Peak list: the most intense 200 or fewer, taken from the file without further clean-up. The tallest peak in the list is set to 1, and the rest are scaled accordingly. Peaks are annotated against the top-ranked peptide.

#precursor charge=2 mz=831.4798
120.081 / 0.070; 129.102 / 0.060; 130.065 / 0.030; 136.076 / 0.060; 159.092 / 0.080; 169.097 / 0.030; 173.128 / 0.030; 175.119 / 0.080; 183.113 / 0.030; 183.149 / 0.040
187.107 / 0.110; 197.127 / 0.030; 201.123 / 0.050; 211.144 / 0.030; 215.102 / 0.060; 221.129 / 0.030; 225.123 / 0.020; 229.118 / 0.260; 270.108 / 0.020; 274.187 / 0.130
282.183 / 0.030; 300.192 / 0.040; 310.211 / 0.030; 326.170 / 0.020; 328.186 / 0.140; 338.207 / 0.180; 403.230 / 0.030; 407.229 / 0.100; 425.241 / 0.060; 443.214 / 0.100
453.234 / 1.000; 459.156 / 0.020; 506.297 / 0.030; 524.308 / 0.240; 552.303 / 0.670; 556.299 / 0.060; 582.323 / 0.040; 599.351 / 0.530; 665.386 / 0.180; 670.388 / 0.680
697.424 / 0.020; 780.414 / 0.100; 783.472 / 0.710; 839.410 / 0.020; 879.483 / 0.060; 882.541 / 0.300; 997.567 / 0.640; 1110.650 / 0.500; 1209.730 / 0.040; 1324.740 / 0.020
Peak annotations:
169.097 → AP internal
175.119 → y1
187.107 → DV-CO internal
197.127 → a2
201.123 → LD-CO internal
215.102 → DV internal
225.123 → b2
229.118 → LD internal
274.187 → y2
282.183 → IAP internal
310.211 → a3
326.170 → PVE internal
328.186 → LDV internal
338.207 → b3
403.230 → y3
425.241 → a4
443.214 → DVID internal
453.234 → b4
524.308 → a5
552.303 → b5
582.323 → y5-NH3
599.351 → y5
665.386 → b6
670.388 → y6
780.414 → b7
783.472 → y7
879.483 → b8
882.541 → y8
997.567 → y9
1110.650 → y10
1209.730 → y11
1324.740 → y12
Best hit: [Gln->pyro-Glu]-QILDVIDVIAPVEVR (prob. 99%)
Mods: cyclisation to pyroglutamate on the N-terminus
Calculated monoisotopic mass: 1660.9400 Da
Precursor error: +3.1 ppm
Explained intensity: 90%
Bonds covered: 12 of 14
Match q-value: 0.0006

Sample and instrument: The peptides result from digestion with trypsin. Run on Q Exactive.